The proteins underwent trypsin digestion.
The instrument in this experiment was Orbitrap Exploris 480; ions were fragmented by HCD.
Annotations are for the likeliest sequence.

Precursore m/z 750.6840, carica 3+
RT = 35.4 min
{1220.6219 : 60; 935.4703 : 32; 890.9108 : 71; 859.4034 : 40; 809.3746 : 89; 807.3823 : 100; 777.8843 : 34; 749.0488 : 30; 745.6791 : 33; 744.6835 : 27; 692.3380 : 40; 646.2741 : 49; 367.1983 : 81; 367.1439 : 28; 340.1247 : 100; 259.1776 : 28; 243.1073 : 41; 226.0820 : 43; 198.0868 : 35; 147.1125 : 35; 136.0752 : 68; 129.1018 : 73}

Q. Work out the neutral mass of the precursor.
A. 2249.030 Da, i.e. (m/z − 1.00728) × 3.

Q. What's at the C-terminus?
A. The residue is lysine (K).

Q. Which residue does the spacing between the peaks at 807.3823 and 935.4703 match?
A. The spacing of 128.0880 matches lysine (K), whose residue mass is 128.0950.

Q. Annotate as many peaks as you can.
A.
y1 +K	147.1125
y3 +GY	367.1983
y7	807.3823
y8 +K	935.4703
y11 +N(+0.98)GI	1220.6219
y12²⁺ +Y	692.3380
y14²⁺ +SM(+15.99)	809.3746
y15²⁺ +Y	890.9108
b2 +QN	243.1073
y1-H2O	129.1018
b2-NH3	226.0820
b3-NH3	340.1247
prec-H2O³⁺	744.6835
immonium Y	136.0752

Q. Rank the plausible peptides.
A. QNNLYSM(+15.99)YN(+0.98)GIKPEVDGYK
ID confidence: 95%

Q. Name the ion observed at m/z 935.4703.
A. At m/z 935.4703: y8, corresponding to the last 8 residues (KPEVDGYK), charge 1+.